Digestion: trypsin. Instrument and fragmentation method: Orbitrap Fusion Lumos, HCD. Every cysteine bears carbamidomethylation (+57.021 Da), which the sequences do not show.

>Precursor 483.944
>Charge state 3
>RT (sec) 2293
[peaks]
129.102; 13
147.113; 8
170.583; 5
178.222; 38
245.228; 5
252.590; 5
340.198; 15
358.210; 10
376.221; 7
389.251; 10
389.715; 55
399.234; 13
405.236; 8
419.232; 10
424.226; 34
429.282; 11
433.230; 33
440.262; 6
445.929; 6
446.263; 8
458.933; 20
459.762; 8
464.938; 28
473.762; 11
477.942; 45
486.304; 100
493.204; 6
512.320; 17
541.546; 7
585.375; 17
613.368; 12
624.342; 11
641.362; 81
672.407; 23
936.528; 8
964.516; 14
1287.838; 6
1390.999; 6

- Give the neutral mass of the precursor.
  1448.810 Da. Working: subtract the proton mass 1.00728 from the m/z, then multiply by 3.

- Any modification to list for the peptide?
  Yes. To be listed: a diglycine remnant of ubiquitin on K10.

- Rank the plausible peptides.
  RLEIEHSVPK(gg)K
Confidence in the match: 0.99

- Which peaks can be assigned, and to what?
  [(129.102, "y1-18"), (147.113, "y1"), (340.198, "PK(gg) internal"), (389.251, "y2"), (389.715, "b6^2+"), (399.234, "b3"), (405.236, "y6^2+"), (424.226, "b7-18^2+"), (433.230, "b7^2+"), (473.762, "b8-18^2+"), (477.942, "p-18^3+"), (486.304, "y3"), (512.320, "b4"), (585.375, "y4"), (613.368, "a5"), (624.342, "b5-17"), (641.362, "b5"), (672.407, "y5"), (936.528, "a8"), (964.516, "b8")]

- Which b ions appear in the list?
  b3, b4, b5, b6, b7 and b8.

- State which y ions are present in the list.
  y1, y2, y3, y4, y5 and y6.